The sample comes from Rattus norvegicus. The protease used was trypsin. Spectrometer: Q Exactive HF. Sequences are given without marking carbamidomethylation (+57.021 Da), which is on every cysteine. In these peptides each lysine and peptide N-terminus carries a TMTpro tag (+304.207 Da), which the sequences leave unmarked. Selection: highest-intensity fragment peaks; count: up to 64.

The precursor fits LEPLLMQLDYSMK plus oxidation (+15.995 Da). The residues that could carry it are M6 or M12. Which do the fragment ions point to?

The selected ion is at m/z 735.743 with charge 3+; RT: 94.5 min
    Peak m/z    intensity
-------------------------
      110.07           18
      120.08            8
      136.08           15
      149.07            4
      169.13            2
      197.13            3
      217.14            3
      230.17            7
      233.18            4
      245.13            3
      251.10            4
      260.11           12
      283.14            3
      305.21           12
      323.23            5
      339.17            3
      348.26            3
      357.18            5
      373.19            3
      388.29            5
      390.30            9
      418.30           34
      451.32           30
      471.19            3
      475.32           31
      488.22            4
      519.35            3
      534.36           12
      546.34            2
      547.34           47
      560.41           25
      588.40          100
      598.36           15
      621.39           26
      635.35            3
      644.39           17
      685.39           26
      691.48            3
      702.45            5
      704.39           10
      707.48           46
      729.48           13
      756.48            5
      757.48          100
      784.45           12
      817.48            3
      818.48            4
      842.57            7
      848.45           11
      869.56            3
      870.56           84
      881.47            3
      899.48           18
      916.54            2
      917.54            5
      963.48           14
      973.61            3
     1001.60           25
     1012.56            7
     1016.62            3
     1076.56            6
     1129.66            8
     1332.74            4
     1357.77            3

The site is M12, that is, LEPLLMQLDYSM[Oxidation]K. It is M12, and not M6, that fits y2 at 598.36, y3 at 685.39 and b6 at 1001.60.

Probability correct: 99%
Annotation: 136.08 immonium Y, 217.14 LM-CO internal, 245.13 LM internal, 251.10 YS internal, 260.11 MQ internal, 305.21 tag ion, 357.18 QLD internal, 373.19 LMQ internal, 390.30 a1, 418.30 b1, 451.32 y1, 488.22 MQLD internal, 519.35 a2, 534.36 y2-CH4SO, 547.34 b2, 598.36 y2, 621.39 y3-CH4SO, 644.39 b3, 685.39 y3, 729.48 a4, 757.48 b4, 784.45 y4-CH4SO, 842.57 a5, 848.45 y4, 870.56 b5, 899.48 y5-CH4SO, 963.48 y5, 973.61 a6, 1001.60 b6, 1012.56 y6-CH4SO, 1076.56 y6, 1129.66 b7, 1357.77 b9